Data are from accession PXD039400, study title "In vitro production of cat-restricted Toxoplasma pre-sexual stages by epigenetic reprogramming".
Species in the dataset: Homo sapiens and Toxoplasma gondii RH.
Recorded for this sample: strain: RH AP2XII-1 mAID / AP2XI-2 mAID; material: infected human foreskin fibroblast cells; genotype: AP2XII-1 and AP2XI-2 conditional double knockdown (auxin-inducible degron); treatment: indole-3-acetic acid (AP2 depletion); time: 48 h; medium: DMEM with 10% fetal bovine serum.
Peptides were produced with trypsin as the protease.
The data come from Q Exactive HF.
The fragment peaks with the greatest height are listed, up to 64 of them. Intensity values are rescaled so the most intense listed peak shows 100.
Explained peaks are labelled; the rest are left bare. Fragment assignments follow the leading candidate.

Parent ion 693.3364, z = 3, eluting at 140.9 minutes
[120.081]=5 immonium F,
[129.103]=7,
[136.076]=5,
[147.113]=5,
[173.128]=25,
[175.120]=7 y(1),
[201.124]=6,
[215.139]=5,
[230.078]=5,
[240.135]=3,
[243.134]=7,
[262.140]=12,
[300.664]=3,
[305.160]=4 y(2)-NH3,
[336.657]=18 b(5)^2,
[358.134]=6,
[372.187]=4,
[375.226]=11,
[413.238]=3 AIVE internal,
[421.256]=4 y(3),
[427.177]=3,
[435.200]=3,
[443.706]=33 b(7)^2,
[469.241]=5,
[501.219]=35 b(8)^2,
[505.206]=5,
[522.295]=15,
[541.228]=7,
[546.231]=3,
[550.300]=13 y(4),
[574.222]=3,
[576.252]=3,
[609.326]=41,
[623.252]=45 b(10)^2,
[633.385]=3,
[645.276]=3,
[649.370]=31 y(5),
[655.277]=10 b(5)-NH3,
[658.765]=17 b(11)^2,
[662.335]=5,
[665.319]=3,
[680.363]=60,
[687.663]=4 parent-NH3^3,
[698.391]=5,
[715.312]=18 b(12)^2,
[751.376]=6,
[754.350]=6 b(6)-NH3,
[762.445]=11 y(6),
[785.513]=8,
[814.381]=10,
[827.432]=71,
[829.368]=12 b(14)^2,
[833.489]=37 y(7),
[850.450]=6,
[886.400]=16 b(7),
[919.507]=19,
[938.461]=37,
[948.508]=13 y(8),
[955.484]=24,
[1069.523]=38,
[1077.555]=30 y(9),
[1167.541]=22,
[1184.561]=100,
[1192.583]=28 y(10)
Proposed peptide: RRDEDVDDEDAIVEVFR
Match confidence: 99%
Close rivals: n/a
PTMs: none
Monoisotopic mass: 2076.9712 Da
Precursor mass error: +7.8 ppm
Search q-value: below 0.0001
From protein: Transcription elongation factor SPT6 (BN1205_092990, B6K9Y2)
Species: Toxoplasma gondii